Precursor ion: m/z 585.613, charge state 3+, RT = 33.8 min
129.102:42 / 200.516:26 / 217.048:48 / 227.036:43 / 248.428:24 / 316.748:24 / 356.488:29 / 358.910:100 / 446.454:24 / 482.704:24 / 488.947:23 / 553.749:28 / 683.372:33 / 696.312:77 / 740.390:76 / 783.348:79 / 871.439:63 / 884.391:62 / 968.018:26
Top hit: KPAAESVGMTSSNSSSSK 0.90
Modifications: none
Molecular formula: C69H119N21O30S
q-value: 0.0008
Protein's organism: Mus musculus
Stretches of unproven order: K1-V7, S12-K18
What each peak is: 129.102 [y1-H2O+], 683.372 [b7+], 696.312 [y7+], 740.390 [b8+], 783.348 [y8+], 871.439 [b9+], 884.391 [y9+]

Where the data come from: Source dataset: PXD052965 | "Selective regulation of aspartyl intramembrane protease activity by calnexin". The sample under study is from Mus musculus. Sample conditions: material: testis; treatment: immunoprecipitation with anti-SPPL2c beads; extract: 0.5% DDM lysate, on-bead tryptic digest. The protease used was trypsin. MS instrument: Q Exactive HF.